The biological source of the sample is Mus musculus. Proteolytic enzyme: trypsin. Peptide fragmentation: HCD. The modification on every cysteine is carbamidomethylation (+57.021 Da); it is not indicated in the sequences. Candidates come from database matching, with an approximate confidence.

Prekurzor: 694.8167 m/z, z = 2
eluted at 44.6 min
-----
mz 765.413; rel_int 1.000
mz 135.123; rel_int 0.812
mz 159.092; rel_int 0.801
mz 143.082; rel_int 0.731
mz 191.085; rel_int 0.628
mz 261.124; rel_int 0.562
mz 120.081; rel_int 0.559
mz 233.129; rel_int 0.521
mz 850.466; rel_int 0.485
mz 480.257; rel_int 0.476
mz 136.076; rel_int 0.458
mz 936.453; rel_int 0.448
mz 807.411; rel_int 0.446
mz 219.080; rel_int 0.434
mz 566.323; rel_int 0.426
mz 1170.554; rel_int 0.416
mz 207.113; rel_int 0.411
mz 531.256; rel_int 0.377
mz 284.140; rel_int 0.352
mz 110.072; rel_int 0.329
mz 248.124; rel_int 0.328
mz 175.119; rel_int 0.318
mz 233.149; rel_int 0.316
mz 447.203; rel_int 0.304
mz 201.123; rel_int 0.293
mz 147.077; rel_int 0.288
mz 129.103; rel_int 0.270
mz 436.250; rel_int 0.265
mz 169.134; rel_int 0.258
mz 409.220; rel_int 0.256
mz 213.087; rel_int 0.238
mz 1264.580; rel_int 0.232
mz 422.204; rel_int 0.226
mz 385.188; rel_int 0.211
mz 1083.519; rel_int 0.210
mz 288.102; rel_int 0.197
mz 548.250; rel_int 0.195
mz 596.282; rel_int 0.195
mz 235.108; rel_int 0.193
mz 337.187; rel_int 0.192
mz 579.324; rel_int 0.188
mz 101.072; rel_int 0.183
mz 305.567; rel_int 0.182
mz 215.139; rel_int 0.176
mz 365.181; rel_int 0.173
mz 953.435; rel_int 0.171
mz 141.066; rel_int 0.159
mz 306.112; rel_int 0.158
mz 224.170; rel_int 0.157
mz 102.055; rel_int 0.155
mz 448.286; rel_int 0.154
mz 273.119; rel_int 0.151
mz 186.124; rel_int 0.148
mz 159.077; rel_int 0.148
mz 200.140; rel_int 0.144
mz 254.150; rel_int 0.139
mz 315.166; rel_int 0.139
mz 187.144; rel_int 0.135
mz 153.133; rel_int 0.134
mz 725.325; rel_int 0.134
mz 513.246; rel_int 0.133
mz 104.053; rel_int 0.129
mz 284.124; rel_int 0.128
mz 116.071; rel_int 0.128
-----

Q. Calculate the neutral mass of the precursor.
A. A neutral mass of 1387.619 Da follows from (m/z − 1.00728) × 2.

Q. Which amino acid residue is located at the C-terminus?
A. R (arginine).

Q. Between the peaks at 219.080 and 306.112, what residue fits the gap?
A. The residue mass of serine (S) is 87.032, which matches the gap of 87.032.

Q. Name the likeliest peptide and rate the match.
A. SMSFENNVASFR
Assignment confidence: very high, 99%
Other candidates: none in contention

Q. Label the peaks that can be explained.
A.
| m/z | ion |
|---|---|
| 191.085 | a2 |
| 120.081 | immonium F |
| 480.257 | y4 |
| 936.453 | y8 |
| 807.411 | y7 |
| 219.080 | b2 |
| 1170.554 | y10 |
| 175.119 | y1 |
| 409.220 | y3 |
| 1083.519 | y9 |
| 288.102 | b3-H2O |
| 579.324 | y5 |
| 306.112 | b3 |
| 102.055 | immonium E |
| 104.053 | immonium M |

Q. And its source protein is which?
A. Titin (Ttn, A2ASS6), residues 6076 to 6087.